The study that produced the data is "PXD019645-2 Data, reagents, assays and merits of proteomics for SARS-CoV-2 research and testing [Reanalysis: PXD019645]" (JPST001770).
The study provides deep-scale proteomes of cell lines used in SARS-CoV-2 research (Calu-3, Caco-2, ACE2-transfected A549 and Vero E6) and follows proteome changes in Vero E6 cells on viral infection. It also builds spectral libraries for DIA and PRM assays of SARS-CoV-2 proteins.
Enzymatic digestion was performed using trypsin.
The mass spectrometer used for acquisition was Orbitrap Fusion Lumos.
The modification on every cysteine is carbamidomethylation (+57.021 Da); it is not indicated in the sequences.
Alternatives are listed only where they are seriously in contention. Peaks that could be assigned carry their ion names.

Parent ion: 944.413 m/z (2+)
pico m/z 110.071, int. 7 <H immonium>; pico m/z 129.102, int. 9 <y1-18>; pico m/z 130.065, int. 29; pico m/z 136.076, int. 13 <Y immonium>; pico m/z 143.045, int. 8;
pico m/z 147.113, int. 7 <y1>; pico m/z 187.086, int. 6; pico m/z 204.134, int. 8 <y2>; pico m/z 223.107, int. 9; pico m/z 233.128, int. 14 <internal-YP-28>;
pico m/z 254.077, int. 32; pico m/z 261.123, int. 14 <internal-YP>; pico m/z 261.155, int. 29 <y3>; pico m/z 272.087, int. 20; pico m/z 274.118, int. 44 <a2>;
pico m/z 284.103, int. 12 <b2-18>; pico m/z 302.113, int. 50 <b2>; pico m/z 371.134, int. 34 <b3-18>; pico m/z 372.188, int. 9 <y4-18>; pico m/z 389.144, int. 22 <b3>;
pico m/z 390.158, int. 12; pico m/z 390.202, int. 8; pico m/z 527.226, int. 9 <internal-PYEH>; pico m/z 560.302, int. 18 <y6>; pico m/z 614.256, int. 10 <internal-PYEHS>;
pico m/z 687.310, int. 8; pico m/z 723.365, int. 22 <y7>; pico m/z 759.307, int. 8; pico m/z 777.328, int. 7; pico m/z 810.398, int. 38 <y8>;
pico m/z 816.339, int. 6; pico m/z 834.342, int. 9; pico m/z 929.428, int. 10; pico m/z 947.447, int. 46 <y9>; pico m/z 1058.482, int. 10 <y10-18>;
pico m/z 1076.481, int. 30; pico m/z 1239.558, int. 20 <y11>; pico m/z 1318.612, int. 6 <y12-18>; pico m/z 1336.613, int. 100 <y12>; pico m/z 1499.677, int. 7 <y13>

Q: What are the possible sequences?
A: DWSYPYEHSYGLEGGK
Confidence: 0.99

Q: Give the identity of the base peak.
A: Assignment for m/z 1336.613: y12, i.e. the last 12 residues (PYEHSYGLEGGK), charge 1+.

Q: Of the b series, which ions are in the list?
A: b2 and b3.

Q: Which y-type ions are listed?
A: y1, y2, y3, y6, y7, y8, y9, y11, y12 and y13.